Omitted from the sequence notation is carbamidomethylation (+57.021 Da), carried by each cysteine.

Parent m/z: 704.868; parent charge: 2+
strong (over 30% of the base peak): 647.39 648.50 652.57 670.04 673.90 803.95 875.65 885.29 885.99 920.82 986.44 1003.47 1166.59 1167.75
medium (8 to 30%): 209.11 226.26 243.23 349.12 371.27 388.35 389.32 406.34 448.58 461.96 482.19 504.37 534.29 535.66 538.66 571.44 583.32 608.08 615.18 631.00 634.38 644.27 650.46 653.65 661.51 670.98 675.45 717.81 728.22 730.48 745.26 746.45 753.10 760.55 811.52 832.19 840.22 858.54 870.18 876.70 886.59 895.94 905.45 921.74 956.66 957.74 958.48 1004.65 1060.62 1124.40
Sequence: NKYQDILNAMAK
Confidence: 99%
Modifications: none | Elemental formula: C61H101N17O19S | Share of listed intensity explained: 35% | Backbone bonds with an ion: 6 of 11 | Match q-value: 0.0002 | Order not shown by the fragments: N1-K2, L7-A9, M10-K12
What each peak is: y3 at 349.12; y6 at 647.39; y7 at 760.55; y8 at 875.65; y9 at 1003.47; y10 at 1166.59; b2 at 243.23; b3 at 406.34; b9 at 1060.62; b2-NH3 at 226.26; b3-H2O at 388.35; y5 or b4 at 534.29; b7-NH3 or y8-NH3 at 858.54; y8 isotope at 876.70; y9 isotope at 1004.65; y10 isotope at 1167.75

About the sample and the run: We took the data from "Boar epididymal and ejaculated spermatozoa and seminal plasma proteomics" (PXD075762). The biological source of the sample is Sus scrofa domesticus. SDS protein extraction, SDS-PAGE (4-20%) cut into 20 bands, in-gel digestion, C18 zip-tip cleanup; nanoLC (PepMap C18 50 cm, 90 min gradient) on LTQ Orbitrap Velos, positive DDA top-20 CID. Experimental condition: strain: Pietrain; material: ejaculated spermatozoa; health: mature fertile; fraction: gel band 3; extract: SDS extraction, SDS-PAGE in-gel tryptic digest. Digestion of the proteins employed trypsin. Which instrument and fragmentation? LTQ Orbitrap Velos and CID. Fragment m/z values are accurate only to about 0.5.